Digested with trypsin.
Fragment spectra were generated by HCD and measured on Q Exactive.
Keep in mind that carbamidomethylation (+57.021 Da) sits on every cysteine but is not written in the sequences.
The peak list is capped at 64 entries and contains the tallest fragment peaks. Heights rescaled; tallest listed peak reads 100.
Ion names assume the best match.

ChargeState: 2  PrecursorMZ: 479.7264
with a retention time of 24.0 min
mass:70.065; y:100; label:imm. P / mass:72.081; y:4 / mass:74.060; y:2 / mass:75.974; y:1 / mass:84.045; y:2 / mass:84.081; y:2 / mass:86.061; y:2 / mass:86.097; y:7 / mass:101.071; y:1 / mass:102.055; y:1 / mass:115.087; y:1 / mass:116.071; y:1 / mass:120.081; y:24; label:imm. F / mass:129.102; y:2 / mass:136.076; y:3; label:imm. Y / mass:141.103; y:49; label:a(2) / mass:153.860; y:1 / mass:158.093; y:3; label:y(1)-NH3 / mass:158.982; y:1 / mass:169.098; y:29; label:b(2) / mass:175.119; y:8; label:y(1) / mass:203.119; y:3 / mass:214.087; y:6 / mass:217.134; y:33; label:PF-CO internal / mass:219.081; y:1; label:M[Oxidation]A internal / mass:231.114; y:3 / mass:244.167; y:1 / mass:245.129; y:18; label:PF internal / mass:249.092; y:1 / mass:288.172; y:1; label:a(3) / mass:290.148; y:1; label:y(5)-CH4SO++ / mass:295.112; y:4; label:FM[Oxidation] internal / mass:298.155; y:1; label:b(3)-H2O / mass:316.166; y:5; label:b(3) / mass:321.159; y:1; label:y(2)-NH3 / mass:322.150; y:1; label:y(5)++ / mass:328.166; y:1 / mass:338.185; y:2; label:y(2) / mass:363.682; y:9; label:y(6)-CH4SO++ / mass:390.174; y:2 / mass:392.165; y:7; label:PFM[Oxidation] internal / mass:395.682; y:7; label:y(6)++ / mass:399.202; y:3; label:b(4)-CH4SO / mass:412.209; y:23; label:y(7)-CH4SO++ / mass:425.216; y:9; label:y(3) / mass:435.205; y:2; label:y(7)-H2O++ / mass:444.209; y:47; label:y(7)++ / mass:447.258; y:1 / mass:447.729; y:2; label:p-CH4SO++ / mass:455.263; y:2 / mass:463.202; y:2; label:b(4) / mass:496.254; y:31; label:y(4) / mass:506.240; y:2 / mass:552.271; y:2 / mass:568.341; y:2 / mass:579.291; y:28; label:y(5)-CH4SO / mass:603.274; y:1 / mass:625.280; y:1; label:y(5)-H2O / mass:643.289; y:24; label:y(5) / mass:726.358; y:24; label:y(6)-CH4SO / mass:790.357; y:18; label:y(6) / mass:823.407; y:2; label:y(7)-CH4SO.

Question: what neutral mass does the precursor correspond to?
957.438 Da = 2 × (m/z − 1.00728).

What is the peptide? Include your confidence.
  APFM[Oxidation]ASYR, 99%